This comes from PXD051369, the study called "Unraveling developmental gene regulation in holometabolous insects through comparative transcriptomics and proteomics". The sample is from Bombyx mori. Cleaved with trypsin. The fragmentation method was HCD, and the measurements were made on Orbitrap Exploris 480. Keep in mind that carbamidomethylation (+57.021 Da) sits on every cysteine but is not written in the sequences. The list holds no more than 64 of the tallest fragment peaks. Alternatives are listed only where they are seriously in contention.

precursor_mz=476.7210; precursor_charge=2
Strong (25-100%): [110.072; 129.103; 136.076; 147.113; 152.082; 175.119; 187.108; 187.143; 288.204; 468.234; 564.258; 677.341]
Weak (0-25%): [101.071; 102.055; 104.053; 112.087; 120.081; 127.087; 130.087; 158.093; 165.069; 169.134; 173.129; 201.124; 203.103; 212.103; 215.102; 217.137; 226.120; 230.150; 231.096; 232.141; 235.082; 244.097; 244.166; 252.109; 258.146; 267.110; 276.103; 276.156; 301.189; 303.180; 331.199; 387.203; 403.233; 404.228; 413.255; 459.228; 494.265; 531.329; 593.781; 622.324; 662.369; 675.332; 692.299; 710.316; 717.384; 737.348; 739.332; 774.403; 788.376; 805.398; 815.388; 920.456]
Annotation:
imm Q: 101.071
imm M: 104.053
imm R-NH3: 112.087
y1-NH3: 158.093
y1: 175.119
b2-CH4SO: 212.103
b2: 276.103
y2: 303.180
y3-NH3: 387.203
y3: 404.228
y4: 564.258
y5: 677.341
y6-NH3: 788.376
y6: 805.398
Best match: M[Oxidation]QICTQR [secure, 99%]
Modified residues: oxidation on M1 | Elemental formula: C36H65N13O13S2 | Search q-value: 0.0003 | Protein match: Proteasome subunit alpha type (A0A8R1WES0) | Position in protein: 116-122 | Residues the ladder does not order: none
Probable co-eluting peptide: KNHEEEMKDLR/3 at m/z 476.90, with y2 288.204, y3 403.233, y4 531.329, y5 662.369, y7 920.456